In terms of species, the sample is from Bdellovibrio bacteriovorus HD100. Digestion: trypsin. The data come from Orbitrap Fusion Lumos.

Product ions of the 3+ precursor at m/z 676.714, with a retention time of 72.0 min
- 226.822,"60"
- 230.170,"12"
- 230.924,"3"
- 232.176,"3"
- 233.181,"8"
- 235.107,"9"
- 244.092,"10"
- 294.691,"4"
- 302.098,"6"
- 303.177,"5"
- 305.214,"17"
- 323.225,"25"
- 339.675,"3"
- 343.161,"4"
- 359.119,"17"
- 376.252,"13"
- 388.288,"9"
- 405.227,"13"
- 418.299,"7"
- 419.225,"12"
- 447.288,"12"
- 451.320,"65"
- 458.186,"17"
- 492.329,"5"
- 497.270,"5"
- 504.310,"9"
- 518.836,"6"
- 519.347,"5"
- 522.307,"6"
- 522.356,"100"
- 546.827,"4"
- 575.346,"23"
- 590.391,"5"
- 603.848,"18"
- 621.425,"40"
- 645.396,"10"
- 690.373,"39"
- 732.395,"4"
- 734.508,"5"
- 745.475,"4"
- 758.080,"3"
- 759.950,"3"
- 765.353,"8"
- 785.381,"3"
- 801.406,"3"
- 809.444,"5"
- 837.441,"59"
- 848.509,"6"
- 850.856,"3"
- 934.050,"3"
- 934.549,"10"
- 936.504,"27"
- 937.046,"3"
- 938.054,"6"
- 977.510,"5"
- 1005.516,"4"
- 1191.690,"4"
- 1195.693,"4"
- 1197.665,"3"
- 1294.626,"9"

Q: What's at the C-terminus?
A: K, that is, lysine.

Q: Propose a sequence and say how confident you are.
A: [TMTpro]-AAGADFVGADDLVAK[TMTpro]
Est. probability: 0.99
Could also be: none

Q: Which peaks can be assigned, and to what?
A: {"451.320": "y1", "522.356": "y2", "621.425": "y3", "734.508": "y4", "1191.690": "y9", "376.252": "b1", "447.288": "b2", "504.310": "b3", "575.346": "b4", "690.373": "b5", "837.441": "b6", "936.504": "b7", "1294.626": "b11", "809.444": "a6", "244.092": "GAD internal", "302.098": "ADD internal", "343.161": "VGAD internal", "359.119": "GADD internal", "305.214": "intact tag"}